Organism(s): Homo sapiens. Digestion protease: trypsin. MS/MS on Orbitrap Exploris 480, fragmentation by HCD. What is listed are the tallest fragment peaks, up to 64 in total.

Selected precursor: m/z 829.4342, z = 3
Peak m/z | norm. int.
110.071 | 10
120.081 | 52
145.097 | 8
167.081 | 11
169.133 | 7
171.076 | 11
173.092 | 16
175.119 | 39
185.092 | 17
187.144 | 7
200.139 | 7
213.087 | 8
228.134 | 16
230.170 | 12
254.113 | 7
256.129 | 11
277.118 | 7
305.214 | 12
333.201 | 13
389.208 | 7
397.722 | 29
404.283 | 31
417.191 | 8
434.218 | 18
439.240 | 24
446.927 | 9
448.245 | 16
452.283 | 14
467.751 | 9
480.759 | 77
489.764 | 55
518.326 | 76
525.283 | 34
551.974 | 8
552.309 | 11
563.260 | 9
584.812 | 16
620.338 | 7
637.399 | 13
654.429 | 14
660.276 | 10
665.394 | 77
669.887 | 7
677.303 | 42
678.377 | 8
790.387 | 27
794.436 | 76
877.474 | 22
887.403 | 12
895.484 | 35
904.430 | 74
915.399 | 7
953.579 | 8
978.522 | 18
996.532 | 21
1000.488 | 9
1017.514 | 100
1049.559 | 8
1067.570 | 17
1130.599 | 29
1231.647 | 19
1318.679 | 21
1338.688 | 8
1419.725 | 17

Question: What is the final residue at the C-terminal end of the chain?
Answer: The residue is arginine (R).

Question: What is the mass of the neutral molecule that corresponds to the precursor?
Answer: 2485.281 Da, found by subtracting 1.00728 from the m/z and multiplying the difference by 3.

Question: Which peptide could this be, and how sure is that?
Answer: (+304.21)-VNFETTATSTILNINEC(+57.02)VR (confident, 99%)

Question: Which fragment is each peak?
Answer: 175.12 = y_1, 434.22 = y_3, 563.26 = y_4, 677.30 = y_5, 790.39 = y_6, 904.43 = y_7, 1017.51 = y_8, 1130.60 = y_9, 1231.65 = y_10, 1318.68 = y_11, 1419.73 = y_12, 404.28 = b_1, 518.33 = b_2, 665.39 = b_3, 794.44 = b_4, 895.48 = b_5, 996.53 = b_6, 1067.57 = b_7, 417.19 = y_3-NH3, 660.28 = y_5-NH3, 887.40 = y_7-NH3, 1000.49 = y_8-NH3, 877.47 = b_5-H2O, 978.52 = b_6-H2O, 1049.56 = b_7-H2O, 1338.69 = b_10-H2O, 637.40 = a_3, 145.10 = int TA-CO, 173.09 = int TA, 200.14 = int LN-CO, 228.13 = int LN, 277.12 = int FE, 120.08 = Imm-F, 305.21 = intact tag

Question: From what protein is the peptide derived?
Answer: Titin (TTN, Q8WZ42), residues 22039 to 22057.

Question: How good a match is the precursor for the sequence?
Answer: The calculated m/z comes out at 829.4342, for an error of 0.0 ppm.

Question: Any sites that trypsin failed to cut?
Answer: It has none.

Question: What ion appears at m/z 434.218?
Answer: The signal at m/z 434.218 corresponds to y_3, namely the last 3 residues (CVR), charge 1+.